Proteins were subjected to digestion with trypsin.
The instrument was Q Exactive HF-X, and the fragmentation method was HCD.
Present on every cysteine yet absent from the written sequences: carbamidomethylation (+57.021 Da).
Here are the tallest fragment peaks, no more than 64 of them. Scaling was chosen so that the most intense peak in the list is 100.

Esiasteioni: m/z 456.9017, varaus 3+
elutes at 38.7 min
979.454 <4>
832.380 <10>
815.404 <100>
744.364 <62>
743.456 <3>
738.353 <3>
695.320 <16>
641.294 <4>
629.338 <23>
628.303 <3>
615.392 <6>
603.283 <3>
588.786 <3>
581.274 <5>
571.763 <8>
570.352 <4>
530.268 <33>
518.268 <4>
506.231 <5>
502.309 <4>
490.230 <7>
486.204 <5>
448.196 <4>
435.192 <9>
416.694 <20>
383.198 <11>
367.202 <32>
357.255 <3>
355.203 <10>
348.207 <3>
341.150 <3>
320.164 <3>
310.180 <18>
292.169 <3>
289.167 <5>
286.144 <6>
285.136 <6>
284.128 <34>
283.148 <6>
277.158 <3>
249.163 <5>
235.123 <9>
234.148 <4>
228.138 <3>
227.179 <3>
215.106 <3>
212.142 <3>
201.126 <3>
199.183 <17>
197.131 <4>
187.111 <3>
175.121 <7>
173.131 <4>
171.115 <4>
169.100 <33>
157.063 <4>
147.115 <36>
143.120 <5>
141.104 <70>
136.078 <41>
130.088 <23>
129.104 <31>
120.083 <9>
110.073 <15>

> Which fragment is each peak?
y1 = 175.121 | y2 = 289.167 | y4 = 581.274 | y5 = 695.320 | y6 = 832.380 | y6++ = 416.694 | y7 = 979.454 | y7++ = 490.230 | y8++ = 571.763 | y9++ = 628.303 | b2 = 227.179 | b9-H2O++ = 588.786 | a2 = 199.183 | immonium H = 110.073 | immonium F = 120.083 | immonium Y = 136.078

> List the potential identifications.
IIYFHNYENR, firm, 99%